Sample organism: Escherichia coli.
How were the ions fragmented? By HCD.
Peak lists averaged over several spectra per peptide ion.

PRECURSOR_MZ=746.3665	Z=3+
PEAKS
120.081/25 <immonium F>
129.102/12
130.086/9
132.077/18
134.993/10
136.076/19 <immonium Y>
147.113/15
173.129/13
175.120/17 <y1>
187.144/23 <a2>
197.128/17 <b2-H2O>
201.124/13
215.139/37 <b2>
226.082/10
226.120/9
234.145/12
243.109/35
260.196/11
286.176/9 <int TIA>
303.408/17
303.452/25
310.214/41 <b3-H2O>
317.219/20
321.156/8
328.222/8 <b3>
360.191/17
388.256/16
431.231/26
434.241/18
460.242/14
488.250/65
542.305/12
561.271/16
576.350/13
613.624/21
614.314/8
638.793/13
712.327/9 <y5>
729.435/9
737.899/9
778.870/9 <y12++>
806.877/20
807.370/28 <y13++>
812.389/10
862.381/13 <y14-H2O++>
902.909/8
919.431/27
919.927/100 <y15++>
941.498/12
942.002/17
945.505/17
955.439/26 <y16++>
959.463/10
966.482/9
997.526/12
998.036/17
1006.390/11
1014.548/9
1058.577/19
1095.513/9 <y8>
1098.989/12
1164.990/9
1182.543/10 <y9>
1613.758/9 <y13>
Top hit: ITIAPQGPEF[Deamidated]SHFVMGYWR (confidence 0.99)
Formula: C106H149N25O27S
Monoisotopic mass: 2236.0775 Da
Share of listed intensity explained: 36%
Backbone bonds with an ion: 9 of 18
Residues the ladder does not order: I1-T2, P5-Q6, P8-F10, H12-V14, M15-W18